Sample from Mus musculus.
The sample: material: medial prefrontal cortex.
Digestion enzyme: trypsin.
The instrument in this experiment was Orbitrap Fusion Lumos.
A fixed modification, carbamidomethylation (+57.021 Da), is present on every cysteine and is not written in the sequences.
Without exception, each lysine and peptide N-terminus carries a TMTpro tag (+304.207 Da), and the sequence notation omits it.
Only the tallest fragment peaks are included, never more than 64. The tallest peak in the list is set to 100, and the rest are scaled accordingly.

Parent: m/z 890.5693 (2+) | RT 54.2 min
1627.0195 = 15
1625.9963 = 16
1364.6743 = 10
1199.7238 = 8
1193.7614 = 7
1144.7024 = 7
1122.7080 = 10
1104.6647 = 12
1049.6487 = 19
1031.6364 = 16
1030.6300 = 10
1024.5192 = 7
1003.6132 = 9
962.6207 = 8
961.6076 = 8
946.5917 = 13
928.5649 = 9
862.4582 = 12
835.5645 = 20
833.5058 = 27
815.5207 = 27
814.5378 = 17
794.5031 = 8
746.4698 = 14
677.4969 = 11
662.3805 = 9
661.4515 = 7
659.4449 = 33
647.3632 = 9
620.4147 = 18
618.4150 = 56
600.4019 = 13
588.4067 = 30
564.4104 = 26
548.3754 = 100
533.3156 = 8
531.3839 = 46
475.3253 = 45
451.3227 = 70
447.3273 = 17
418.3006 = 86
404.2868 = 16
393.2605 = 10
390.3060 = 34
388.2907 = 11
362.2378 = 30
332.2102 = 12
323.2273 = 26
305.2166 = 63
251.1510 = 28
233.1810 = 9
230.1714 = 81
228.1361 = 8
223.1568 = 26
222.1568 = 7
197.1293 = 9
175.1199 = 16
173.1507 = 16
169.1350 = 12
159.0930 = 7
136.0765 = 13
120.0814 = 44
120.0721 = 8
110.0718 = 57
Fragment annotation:
| m/z | ion |
|---|---|
| 548.3754 | y2 |
| 418.3006 | b1 |
| 451.3227 | y1 |
| 305.2166 | tag ion |
| 618.4150 | b3 |
| 531.3839 | b2 |
| 120.0814 | imm. F |
| 390.3060 | a1 |
| 814.5378 | b5 |
| 600.4019 | b3-H2O |
| 1030.6300 | b7-H2O |
| 961.6076 | b6 |
| 1144.7024 | y8-H2O |
Assignment: LLSPVFSIAPK - 99%
Modifications: only the fixed ones
Chemical formula: C73[13C]14H144N14[15N]4O20
Monoisotopic mass: 1779.1155 Da
Error: +4.8 ppm
Explained intensity: 39%
Bond coverage: 7 of 10
Taxon: Mus musculus
Residues whose order the peaks leave open: P4-V5, S7-A9